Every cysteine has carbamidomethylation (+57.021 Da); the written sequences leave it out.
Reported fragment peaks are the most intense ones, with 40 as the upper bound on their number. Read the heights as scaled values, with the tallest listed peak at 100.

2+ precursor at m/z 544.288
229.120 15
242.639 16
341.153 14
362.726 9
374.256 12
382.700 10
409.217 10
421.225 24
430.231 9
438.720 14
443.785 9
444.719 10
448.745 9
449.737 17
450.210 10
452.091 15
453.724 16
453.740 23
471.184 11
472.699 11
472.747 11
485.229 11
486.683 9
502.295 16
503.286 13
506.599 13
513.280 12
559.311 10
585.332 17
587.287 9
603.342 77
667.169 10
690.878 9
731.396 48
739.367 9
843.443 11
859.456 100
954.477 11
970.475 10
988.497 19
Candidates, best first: {"VEQQTEVVR": "confident, 99%"}
Modified residues: none; Elemental formula: C45H78N14O17; Calculated mass: 1086.5669 Da; Bond coverage: 5 of 8; Measured neutral mass: 1086.561 Da
Identified fragments:
| m/z | ion |
|---|---|
| 502.295 | y4 |
| 603.342 | y5 |
| 731.396 | y6 |
| 859.456 | y7 |
| 430.231 | y7^2 |
| 988.497 | y8 |
| 229.120 | b2 |
| 485.229 | b4 |
| 585.332 | y5-H2O |
| 421.225 | y7-H2O^2 |
| 970.475 | y8-H2O |

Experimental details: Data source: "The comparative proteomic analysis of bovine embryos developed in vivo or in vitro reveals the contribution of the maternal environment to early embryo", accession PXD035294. The sample analysed here came from Bos taurus. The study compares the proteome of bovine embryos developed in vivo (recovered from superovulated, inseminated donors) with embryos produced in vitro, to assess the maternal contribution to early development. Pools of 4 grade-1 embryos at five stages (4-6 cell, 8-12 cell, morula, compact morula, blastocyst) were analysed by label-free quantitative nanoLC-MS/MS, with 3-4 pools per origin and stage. Experimental condition: material: pool of 4 embryos; time: 4-6 cell stage. Proteins were proteolysed with trypsin. Instrument for these spectra: timsTOF.